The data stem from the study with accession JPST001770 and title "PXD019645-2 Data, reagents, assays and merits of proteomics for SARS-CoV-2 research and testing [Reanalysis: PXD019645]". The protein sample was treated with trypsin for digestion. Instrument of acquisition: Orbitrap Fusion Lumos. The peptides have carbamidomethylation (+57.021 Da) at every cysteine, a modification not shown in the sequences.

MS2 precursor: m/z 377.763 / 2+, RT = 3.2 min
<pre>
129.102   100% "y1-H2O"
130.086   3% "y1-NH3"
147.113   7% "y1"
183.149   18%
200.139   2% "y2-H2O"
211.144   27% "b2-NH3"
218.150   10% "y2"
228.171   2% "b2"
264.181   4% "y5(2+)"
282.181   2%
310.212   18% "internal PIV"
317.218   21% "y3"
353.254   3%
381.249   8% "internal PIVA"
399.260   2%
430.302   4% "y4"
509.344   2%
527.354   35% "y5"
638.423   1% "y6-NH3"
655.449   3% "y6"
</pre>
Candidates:
* VKPIVAK (0.99)
PTMs: none
Chemical formula: C36H67N9O8
Monoisotopic mass: 753.5113 Da
Matched intensity: 90%
Bond coverage: 6 of 6
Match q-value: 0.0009
Order taken from the database: none